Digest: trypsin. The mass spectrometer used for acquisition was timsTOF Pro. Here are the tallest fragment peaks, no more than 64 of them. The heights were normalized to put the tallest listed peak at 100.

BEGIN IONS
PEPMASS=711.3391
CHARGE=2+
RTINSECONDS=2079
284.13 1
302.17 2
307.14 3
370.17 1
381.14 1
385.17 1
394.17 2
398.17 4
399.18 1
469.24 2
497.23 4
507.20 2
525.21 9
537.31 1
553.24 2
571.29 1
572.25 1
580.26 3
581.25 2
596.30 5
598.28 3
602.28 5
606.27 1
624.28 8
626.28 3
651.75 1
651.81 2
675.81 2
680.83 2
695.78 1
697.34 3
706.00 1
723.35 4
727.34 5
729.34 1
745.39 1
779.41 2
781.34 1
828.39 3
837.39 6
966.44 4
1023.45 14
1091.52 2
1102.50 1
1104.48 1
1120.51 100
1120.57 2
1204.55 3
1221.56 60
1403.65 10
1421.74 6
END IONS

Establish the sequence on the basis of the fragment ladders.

For the precursor at m/z 711.3391 in charge state 2+, the neutral mass is 1420.664 Da.

Beginning at water plus a proton (19.018), read the y ions from the C-terminus:
y2 307.14: +288.12 = possibly C(+57.02) + K
y3 394.17: +87.03 = S
y4 525.21: +131.04 = M
y5 624.28: +99.07 = V
y6 723.35: +99.07 = V
y7 837.39: +114.04 = N
y8 966.44: +129.05 = E
y9 1023.45: +57.01 = G
y10 1120.51: +97.06 = P
y11 1221.56: +101.05 = T
Gap from the last y ion to MH+: 200.11 = possibly L/I + S, or T + V

The steps fix <gap 200.11>TPGENVVMS<gap 288.12>, where a mass stands for residues that they leave open.

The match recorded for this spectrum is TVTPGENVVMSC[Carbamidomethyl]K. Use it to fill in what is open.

200.11 Da is TV, whose residues add up to 200.116.
288.12 Da is C[Carbamidomethyl]K, whose residues add up to 288.126.
Its calculated mass is 1420.669 Da, and the precursor gives 1420.664.

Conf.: 99%
Ion assignments: 1120.51 -> y(10), 1221.56 -> y(11), 1023.45 -> y(9), 525.21 -> y(4), 624.28 -> y(5), 837.39 -> y(7), 596.30 -> internal PGENVV, 602.28 -> y(11)-H2O++, 398.17 -> internal PGEN, 497.23 -> internal PGENV, 723.35 -> y(6), 966.44 -> y(8), 307.14 -> y(2), 1204.55 -> y(11)-NH3, 302.17 -> b(3), 394.17 -> y(3), 507.20 -> y(4)-H2O, 651.81 -> y(12)-H2O++, 606.27 -> y(5)-H2O, 1102.50 -> y(10)-H2O